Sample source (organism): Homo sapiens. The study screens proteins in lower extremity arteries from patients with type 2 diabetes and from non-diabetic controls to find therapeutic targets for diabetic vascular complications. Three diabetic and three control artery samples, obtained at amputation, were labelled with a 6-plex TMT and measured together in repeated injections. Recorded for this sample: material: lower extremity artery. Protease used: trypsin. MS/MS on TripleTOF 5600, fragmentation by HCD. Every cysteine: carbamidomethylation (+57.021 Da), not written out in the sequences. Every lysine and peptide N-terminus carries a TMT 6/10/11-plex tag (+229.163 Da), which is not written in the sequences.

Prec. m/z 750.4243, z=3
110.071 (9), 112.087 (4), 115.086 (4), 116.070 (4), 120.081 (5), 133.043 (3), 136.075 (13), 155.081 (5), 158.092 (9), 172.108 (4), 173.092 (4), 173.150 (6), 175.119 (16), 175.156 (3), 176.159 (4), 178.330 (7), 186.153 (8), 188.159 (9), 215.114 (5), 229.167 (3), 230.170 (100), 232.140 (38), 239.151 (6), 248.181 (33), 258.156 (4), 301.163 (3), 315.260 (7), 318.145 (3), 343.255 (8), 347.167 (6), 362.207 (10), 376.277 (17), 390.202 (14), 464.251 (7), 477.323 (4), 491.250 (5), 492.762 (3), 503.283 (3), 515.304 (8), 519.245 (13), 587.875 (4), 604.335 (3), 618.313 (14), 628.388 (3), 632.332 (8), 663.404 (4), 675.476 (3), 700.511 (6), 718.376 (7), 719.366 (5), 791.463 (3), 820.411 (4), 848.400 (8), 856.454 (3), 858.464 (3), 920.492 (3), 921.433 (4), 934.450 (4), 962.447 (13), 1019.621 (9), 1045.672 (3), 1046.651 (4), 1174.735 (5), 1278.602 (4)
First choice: CEISENIPGKWTK, probability 99%
Theoretical neutral mass: 2248.2494 Da; Error: +0.7 ppm; Cleavages seen: 10 of 12; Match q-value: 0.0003; Precursor neutral mass: 2248.251 Da
Ions assigned: 230.170 tag ion; 376.277 y1; 390.202 b1; 962.447 b6; 519.245 b2; 362.207 a1; 632.332 b3; 848.400 b5; 1174.735 y6; 491.250 a2; 719.366 b4; 934.450 a6; 587.875 y6^2; 477.323 y2; 663.404 y3; 820.411 a5; 133.043 C(cam) immonium; 604.335 a3